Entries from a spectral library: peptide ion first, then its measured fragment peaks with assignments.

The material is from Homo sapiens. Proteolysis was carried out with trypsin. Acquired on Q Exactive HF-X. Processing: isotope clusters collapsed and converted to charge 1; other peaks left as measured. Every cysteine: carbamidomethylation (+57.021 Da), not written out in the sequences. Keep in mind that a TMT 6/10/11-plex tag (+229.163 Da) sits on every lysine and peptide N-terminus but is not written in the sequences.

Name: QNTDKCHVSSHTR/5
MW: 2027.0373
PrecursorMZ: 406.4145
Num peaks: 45
102.243 5
110.071 64 imm(H)
112.087 14 imm(R-NH3)
115.087 7
125.237 7
133.043 5 imm(C(cam))
136.076 10
149.859 5
158.093 6 y1-NH3+
175.119 23 y1+
207.114 6 y3++
209.140 8
212.171 6
214.853 5
214.860 100
227.385 6
230.171 75 cleaved tag
250.988 19
255.648 13
270.847 6
276.167 13 y2+
281.424 5
300.512 5
322.919 5
325.836 5
338.348 5
358.229 15 b1+
361.473 6
363.365 5
390.847 7
431.277 16
457.279 16
472.270 10 b2+
492.249 6
493.847 5
514.793 15 b5-NH3++
587.291 17 y5+
666.732 7
686.358 15 y6+
736.617 6
811.504 39
1045.603 25 b5+
1391.678 7
1965.055 6
1980.220 7
Probability: 0.99

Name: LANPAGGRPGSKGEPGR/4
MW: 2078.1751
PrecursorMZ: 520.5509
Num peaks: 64
110.072 3
112.087 5 imm(R-NH3)
115.087 4
136.076 6
141.102 3
158.093 4 y1-NH3+
158.131 3
158.137 3
172.108 3
175.119 19 y1+
214.150 2
230.171 28 cleaved tag
248.182 5
312.168 6 y3-NH3+
315.260 6 a1+
329.194 32 y3+
343.255 10 b1+
414.293 13 b2+
483.789 3 b8++
500.341 4 a3+
528.336 43 b3+
696.426 3 b5+
785.440 5 int PGSKGE
887.537 4
957.499 5
959.506 3
967.573 4
1016.571 4 y8+
1113.625 30 y9+
1210.619 3
1310.724 2
1324.739 3
1366.743 18 y12-NH3+
1384.771 5
1395.756 4
1412.877 2
1438.782 7
1455.809 3
1534.835 11 y14-NH3+
1551.860 17 y14+
1559.928 3
1565.880 3
1580.825 4
1593.877 3
1595.884 5
1649.879 3
1665.903 7 y15+
1720.918 3
1724.009 14
1737.943 16
1748.927 3
1752.004 17
1765.945 9
1769.964 3
1851.027 5
1905.041 6
1907.046 9
1923.067 54
2062.168 4
2080.191 100
2081.448 8
2286.560 3
2291.583 5
2445.695 13
Probability: 0.99

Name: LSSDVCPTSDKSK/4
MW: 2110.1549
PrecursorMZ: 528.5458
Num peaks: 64
110.072 7
116.017 5
120.081 3
133.043 33 imm(C(cam))
136.076 2
156.124 2
171.113 4
173.150 2
175.119 6
176.160 2
185.165 4
188.160 2
213.160 2
230.171 41 cleaved tag
248.182 2
313.245 2
315.260 3 a1+
330.271 3
338.183 4
343.255 7 b1+
376.277 9 y1+
386.261 2
416.235 10
430.287 5 b2+
433.298 3
444.268 3
463.309 5 y2+
473.330 9
499.309 3 b3-H2O+
501.324 2
517.320 4 b3+
546.382 2
560.363 4
581.326 8
632.347 100 b4+
663.440 3
665.448 3
703.421 3 a5+
731.416 20 b5+
757.536 4
763.433 4
782.447 2
820.568 20 y3+
845.452 2
857.607 2
863.458 2 a6+
867.508 2
891.447 2 b6+
891.565 2
935.594 6 y4+
966.550 2
976.534 2
1022.628 19 y5+
1046.591 3
1056.561 4
1056.687 5
1064.606 19
1105.667 4 y6-H2O+
1123.676 21 y6+
1133.660 14
1202.720 7 y7-H2O+
1220.728 66 y7+
1381.764 3
1929.274 2
Probability: 0.99

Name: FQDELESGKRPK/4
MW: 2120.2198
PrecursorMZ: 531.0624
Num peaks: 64
101.071 3 imm(Q)
102.055 7 imm(E)
110.071 8
120.081 10 imm(F)
155.126 2
159.092 2
173.150 2
175.119 3
176.160 2
186.153 2
188.160 2
214.169 4
230.171 31 cleaved tag
376.276 5 y1+
377.239 5 b1+
394.266 2
473.329 13 y2+
499.342 2
505.298 5 b2+
576.667 2
620.325 20 b3+
686.497 3
721.372 3 a4+
725.379 4
749.369 15 b4+
799.581 4
862.453 4 b5+
927.641 6
973.617 8
991.495 3 b6+
1026.684 4 y5-NH3+
1113.717 12 y6-NH3+
1130.743 31 y6+
1218.755 3
1224.745 2
1242.756 10 y7-NH3+
1259.784 3 y7+
1345.791 7
1372.870 3 y8+
1373.873 10
1483.895 3 y9-H2O+
1501.912 13 y9+
1616.939 6 y10+
1620.920 2
1717.914 13
1727.973 4
1737.950 3
1745.000 5 y11+
1746.001 6 y11+ isotope
1764.974 8
1789.955 3
1794.973 3
1805.978 4
1807.976 6
1811.996 12
1893.072 9
1947.084 9
1950.090 5
1965.108 86
1993.103 2
2104.213 3
2122.232 100
2218.217 3
2236.230 18
Probability: 0.99

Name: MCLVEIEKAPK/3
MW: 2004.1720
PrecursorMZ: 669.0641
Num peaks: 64
101.071 7
102.055 9 imm(E)
110.072 37
120.081 15
133.043 10 imm(C(cam))
136.076 25
155.126 4
156.124 4
158.093 4
158.137 4
159.092 14
172.097 7
173.093 4
173.129 9
173.150 7
175.120 21
176.160 4
183.114 4
186.154 4
188.160 5
200.092 9
201.124 8
229.119 5
230.171 93 cleaved tag
232.141 17
237.124 29
246.128 4
248.182 17
265.119 8
271.130 6
288.204 4
313.245 4
317.206 6
333.217 5 a1+
340.152 4
343.210 10
361.212 9 b1+
376.277 16 y1+
430.288 5
473.330 37 y2+
521.243 11 b2+
544.368 8 y3+
634.328 9 b3+
650.337 5
721.376 14
733.396 8 b4+
794.409 15
862.439 13 b5+
889.020 4
901.628 9 y4+
907.498 6
1030.672 4 y5+
1104.567 7 b7+
1143.757 8 y6+
1371.866 5 y8+
1377.744 7
1461.824 13 b8+
1532.866 11 b9+
1603.905 4
1645.989 5
1718.931 4
1848.064 19
1851.071 41
2006.190 100
Probability: 0.99